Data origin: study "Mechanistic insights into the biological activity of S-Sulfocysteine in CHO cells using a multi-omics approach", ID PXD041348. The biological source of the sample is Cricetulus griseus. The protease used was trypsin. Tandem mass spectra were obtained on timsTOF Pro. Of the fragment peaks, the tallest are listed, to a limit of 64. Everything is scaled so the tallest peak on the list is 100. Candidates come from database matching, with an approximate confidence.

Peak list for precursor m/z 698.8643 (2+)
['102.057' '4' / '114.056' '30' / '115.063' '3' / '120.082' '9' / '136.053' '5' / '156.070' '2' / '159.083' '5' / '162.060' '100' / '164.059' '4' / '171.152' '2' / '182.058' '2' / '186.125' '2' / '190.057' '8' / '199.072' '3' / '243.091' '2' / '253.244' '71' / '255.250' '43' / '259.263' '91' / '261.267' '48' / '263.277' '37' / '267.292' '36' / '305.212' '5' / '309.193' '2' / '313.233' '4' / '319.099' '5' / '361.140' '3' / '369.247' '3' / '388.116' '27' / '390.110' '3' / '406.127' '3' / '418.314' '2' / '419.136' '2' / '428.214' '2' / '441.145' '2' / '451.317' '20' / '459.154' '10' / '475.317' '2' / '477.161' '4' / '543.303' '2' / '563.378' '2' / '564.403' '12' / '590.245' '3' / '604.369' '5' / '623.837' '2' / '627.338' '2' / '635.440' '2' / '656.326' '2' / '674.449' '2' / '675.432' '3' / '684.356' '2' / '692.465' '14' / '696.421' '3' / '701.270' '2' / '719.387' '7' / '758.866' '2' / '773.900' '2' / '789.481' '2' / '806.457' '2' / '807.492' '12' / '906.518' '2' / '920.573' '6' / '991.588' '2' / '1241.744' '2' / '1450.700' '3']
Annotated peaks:
ion	m/z
y1 +K[TMTpro]	451.317
y2 +L	564.403
y3 +Q	692.465
y4 +D	807.492
y5 +L	920.573
b1 +[Acetyl]-M[Oxidation]	190.057
b2 +E	319.099
b3 +S	406.127
b4 +A	477.161
b5 +L	590.245
y3-H2O	674.449
y3-NH3	675.432
y4-H2O	789.481
b3-H2O	388.116
b4-H2O	459.154
a1	162.060
internal-ALDQ	428.214
intact tag	305.212
Rank 1: [Acetyl]-M[Oxidation]ESALDQLK[TMTpro]
Confidence: near certain, 99%
Formula: C53[13C]7H102N12[15N]2O21S
Calculated monoisotopic mass: 1395.7240 Da
Share of listed intensity explained: 34%
Cleavages seen: 8 of 8
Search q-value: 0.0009
Observed mass: 1395.714 Da
Residues the ladder does not order: none